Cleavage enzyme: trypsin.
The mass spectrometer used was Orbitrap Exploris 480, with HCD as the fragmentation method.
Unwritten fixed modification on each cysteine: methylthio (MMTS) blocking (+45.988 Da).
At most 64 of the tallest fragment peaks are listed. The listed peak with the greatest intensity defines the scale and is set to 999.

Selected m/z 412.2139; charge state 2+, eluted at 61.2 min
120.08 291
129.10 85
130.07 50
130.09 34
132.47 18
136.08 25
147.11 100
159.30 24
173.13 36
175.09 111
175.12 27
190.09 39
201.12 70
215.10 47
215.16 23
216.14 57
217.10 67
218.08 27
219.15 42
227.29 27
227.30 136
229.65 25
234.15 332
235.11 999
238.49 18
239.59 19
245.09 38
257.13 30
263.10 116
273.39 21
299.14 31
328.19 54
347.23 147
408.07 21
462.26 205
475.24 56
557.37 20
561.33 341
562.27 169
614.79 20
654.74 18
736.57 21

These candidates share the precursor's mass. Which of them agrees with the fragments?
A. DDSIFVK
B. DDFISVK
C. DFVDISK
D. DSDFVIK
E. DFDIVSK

The peptide is DFVDISK (C). Matches (b and y ions) = 1 for A, 1 for B, 6 for C, 1 for D and 4 for E.

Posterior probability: 98%
Matched peaks: 147.11 = y1; 234.15 = y2; 347.23 = y3; 462.26 = y4; 561.33 = y5; 263.10 = b2; 129.10 = y1-H2O; 130.09 = y1-NH3; 216.14 = y2-H2O; 245.09 = b2-H2O; 235.11 = a2; 173.13 = internal IS-CO; 201.12 = internal IS; 215.10 = internal VD; 328.19 = internal VDI; 120.08 = Imm-F